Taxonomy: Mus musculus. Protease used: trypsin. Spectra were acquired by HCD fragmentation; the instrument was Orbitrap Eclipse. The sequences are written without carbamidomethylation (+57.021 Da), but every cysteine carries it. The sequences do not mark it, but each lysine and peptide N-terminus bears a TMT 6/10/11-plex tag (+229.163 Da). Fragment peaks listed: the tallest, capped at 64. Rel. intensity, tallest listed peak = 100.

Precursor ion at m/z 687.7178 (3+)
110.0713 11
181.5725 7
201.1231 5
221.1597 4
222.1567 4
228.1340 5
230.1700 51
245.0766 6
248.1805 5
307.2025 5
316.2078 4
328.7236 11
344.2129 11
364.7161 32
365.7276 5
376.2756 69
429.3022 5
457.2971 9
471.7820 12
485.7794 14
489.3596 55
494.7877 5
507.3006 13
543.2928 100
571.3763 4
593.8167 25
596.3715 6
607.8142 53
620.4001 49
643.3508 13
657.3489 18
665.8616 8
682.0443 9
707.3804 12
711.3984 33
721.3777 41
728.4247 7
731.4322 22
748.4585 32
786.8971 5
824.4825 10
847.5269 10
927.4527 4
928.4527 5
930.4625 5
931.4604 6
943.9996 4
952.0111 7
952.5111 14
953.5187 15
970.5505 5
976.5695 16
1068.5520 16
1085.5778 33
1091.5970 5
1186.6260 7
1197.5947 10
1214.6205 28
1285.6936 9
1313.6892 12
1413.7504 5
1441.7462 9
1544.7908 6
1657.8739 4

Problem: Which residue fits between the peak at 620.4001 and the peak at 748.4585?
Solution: The residue matching the gap of 128.0584 is glutamine (Q), residue mass 128.0586.

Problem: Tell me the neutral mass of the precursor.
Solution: From (m/z − 1.00728) × 3 we get 2060.132 Da.

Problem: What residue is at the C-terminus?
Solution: It is lysine (K).

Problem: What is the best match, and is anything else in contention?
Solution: NIRDLEDEVQMLK, 99%

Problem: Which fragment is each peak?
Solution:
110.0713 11 unassigned
181.5725 7 unassigned
201.1231 5 unassigned
221.1597 4 unassigned
222.1567 4 unassigned
228.1340 5 internal VQ
230.1700 51 tag ion
245.0766 6 internal ED
248.1805 5 unassigned
307.2025 5 b3^2
316.2078 4 unassigned
328.7236 11 unassigned
344.2129 11 b1
364.7161 32 b4^2
365.7276 5 unassigned
376.2756 69 y1
429.3022 5 a2
457.2971 9 b2
471.7820 12 unassigned
485.7794 14 b6^2
489.3596 55 y2
494.7877 5 unassigned
507.3006 13 unassigned
543.2928 100 b7^2
571.3763 4 unassigned
593.8167 25 unassigned
596.3715 6 b3-NH3
607.8142 53 b8^2
620.4001 49 y3
643.3508 13 unassigned
657.3489 18 b9^2
665.8616 8 unassigned
682.0443 9 parent-NH3^3
707.3804 12 unassigned
711.3984 33 b4-NH3
721.3777 41 b10^2
728.4247 7 b4
731.4322 22 y4-NH3
748.4585 32 y4
786.8971 5 b11^2
824.4825 10 b5-NH3
847.5269 10 y5
927.4527 4 unassigned
928.4527 5 unassigned
930.4625 5 unassigned
931.4604 6 unassigned
943.9996 4 unassigned
952.0111 7 unassigned
952.5111 14 unassigned
953.5187 15 b6-NH3
970.5505 5 b6
976.5695 16 y6
1068.5520 16 b7-NH3
1085.5778 33 b7
1091.5970 5 y7
1186.6260 7 a8
1197.5947 10 b8-NH3
1214.6205 28 b8
1285.6936 9 a9
1313.6892 12 b9
1413.7504 5 a10
1441.7462 9 b10
1544.7908 6 unassigned
1657.8739 4 unassigned

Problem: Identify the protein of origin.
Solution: ERC protein 2 (Erc2, Q6PH08), residues 393 to 405.

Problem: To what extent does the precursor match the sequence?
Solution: The m/z calculates to 687.7187, so the error is -1.3 ppm.

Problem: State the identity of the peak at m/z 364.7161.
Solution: m/z 364.7161 is b4^2: the first 4 residues (NIRD), charge 2+.

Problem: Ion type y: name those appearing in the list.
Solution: y1, y2, y3, y4, y5, y6 and y7.